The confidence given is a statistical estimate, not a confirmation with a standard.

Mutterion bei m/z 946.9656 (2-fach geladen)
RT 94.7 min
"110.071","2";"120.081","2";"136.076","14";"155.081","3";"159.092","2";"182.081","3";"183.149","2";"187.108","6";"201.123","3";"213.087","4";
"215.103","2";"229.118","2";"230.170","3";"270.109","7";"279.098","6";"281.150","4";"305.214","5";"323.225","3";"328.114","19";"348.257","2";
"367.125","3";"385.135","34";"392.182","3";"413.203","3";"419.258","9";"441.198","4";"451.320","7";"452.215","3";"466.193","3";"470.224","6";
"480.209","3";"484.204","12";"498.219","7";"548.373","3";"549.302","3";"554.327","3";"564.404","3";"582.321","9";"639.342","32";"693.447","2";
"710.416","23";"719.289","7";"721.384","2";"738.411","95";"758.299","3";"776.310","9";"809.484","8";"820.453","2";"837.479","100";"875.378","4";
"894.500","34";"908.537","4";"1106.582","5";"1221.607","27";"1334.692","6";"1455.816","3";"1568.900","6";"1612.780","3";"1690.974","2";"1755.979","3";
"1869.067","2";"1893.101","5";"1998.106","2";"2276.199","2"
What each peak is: 182.08 -> y1, 281.15 -> y2, 419.26 -> b1, 582.32 -> b2, 639.34 -> b3, 738.41 -> b4, 837.48 -> b5, 894.50 -> b6, 1106.58 -> b8, 1221.61 -> b9, 1334.69 -> b10, 1612.78 -> b12, 721.38 -> b4-NH3, 820.45 -> b5-NH3, 554.33 -> a2, 710.42 -> a4, 809.48 -> a5, 155.08 -> internal GP, 187.11 -> internal DV-CO, 201.12 -> internal DL-CO, 213.09 -> internal PD, 215.10 -> internal DV, 229.12 -> internal DL, 270.11 -> internal GPD, 279.10 -> internal YD, 328.11 -> internal PDD, 385.14 -> internal GPDD, 392.18 -> internal DLY, 441.20 -> internal PDDL, 719.29 -> internal PDDLYD, 136.08 -> immonium Y, 305.21 -> whole tag
Peptide: (tmtpro)-NYGVVGPDDLYDVY [99%]
Chemical formula: C81[13C]7H126N16[15N]2O28
Precursor mass error: +0.1 ppm
Bond coverage: 11 of 13
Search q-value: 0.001
Source protein: Brevican core protein (Bcan, P55068)
Location: 235-248
Taxon: Rattus norvegicus
Residues the ladder does not order: P7-D8, Y11-D12

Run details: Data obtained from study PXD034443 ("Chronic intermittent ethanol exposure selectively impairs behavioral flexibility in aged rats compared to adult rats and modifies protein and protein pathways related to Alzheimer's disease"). The sample analysed here came from Rattus norvegicus. The sample: material: hippocampus; time: aged (70 weeks old at start); tmt mix: ethanol gavage and water gavage rats; fraction: 14. enzyme=trypsin. Spectra from Q Exactive HF.